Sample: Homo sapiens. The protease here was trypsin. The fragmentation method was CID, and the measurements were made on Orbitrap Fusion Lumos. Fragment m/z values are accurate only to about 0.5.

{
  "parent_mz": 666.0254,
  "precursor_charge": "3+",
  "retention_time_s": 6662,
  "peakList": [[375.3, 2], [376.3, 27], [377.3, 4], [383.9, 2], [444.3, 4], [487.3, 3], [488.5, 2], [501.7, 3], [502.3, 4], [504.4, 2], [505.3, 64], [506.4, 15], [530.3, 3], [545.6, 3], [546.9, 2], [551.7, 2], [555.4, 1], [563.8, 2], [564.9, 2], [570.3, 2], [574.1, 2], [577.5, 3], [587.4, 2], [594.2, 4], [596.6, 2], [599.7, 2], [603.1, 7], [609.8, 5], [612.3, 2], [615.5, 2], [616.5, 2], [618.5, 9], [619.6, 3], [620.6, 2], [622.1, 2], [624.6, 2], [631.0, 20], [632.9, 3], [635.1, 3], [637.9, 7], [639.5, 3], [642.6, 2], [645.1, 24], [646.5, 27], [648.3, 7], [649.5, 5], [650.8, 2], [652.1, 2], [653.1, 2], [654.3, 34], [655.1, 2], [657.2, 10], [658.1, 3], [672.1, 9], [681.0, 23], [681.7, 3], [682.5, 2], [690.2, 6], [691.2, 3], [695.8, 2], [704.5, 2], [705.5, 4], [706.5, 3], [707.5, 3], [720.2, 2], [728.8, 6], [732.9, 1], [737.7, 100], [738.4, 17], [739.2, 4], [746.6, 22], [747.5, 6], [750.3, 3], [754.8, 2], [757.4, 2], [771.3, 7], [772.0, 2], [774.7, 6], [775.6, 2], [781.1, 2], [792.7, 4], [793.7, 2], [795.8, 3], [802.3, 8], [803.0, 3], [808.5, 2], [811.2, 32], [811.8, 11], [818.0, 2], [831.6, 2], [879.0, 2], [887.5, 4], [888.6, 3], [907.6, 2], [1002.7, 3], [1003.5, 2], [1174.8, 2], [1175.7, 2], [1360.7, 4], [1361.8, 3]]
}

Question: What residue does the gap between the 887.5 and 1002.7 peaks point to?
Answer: The difference is 115.2, which corresponds to aspartate (D), residue mass 115.0.

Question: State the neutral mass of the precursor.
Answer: Using (m/z − 1.00728) × 3, the mass is 1995.054 Da.

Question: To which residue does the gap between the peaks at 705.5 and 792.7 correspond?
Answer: The peaks are 87.2 apart, matching serine (S) with residue mass 87.0.

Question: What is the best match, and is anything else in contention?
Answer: [TMT6plex]-VNSPFLDSDSSLEK[TMT6plex] (0.99)

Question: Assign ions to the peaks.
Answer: y1 (376.3), y1 iso1 (377.3), y2 (505.3), y2 iso1 (506.4), b3 (530.3), y3 (618.5), y3 iso1 (619.6), b10++ (646.5), b11-H2O++ (681.0), y4 (705.5), b12-H2O++ (737.7), b12++ or a5 (746.6), b5-NH3 (757.4), y5 (792.7), y5 iso1 (793.7), b13++ (811.2), b6 (887.5), b7 (1002.7), b7 iso1 (1003.5)

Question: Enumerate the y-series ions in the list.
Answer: y1, y2, y3, y4 and y5.

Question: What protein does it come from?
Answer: Very large A-kinase anchor protein (CRYBG3, Q68DQ2), residues 1005 to 1018.

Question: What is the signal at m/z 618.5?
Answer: The ion observed at m/z 618.5 is y3. It represents the last 3 residues (LEK), charge 1+.